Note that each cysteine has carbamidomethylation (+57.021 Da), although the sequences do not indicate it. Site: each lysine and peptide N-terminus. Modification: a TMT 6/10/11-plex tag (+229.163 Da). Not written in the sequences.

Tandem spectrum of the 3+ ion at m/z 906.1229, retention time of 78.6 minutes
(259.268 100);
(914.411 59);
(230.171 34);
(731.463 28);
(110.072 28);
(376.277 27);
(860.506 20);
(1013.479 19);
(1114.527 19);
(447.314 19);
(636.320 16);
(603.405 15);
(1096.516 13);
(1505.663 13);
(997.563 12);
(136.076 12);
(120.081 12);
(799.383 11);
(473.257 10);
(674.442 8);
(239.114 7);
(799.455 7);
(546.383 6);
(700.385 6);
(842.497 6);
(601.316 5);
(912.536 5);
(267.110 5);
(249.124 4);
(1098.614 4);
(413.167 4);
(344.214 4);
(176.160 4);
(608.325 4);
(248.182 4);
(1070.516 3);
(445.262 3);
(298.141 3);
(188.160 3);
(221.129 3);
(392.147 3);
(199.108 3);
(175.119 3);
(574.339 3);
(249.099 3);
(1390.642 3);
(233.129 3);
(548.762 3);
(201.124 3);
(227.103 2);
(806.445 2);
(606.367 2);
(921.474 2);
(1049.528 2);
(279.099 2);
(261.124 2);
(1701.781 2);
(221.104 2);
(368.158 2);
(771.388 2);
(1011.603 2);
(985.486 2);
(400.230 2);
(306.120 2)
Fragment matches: [(376.277, "y1"), (447.314, "y2"), (546.383, "y3"), (603.405, "y4"), (674.442, "y5"), (731.463, "y6"), (860.506, "y7"), (997.563, "y8"), (1098.614, "y9"), (344.214, "b1"), (473.257, "b2"), (636.320, "b3"), (799.383, "b4"), (914.411, "b5"), (1013.479, "b6"), (1114.527, "b7"), (1390.642, "b9"), (1505.663, "b10"), (842.497, "y7-H2O"), (1096.516, "b7-H2O"), (1701.781, "b12-H2O"), (445.262, "a2"), (608.325, "a3"), (771.388, "a4"), (985.486, "a6"), (201.124, "VT internal"), (221.104, "TH-H2O internal"), (221.129, "TF-CO internal"), (239.114, "TH internal"), (249.099, "HE-H2O internal"), (249.124, "TF internal"), (267.110, "HE internal"), (279.099, "YD internal"), (368.158, "THE internal"), (392.147, "FED internal"), (110.072, "imm H"), (120.081, "imm F"), (136.076, "imm Y"), (230.171, "whole tag")]
What it could be: {"NEYYDVTFEDLTHEGAGVAK": "confident, 99%"}
Formula: C116[13C]8H184N26[15N]2O40 | Protein: 23S rRNA (uracil-C(5))-methyltransferase RlmCD (rlmCD, O31503) | Residues: 10-29 | Protein's organism: Bacillus subtilis | Precursor neutral mass: 2715.347 Da | Stretches of unproven order: F8-E9

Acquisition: Taxonomy: Bacillus subtilis PY79. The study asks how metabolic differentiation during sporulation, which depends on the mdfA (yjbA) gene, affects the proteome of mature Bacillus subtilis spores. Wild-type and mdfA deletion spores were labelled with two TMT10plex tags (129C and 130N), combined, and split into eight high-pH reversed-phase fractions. Conditions of this sample: strain: PY79; material: mature spores; extract: high pH reversed-phase peptide fraction; fraction: 2. Digestion protease: trypsin. The measurements were made on Orbitrap Fusion.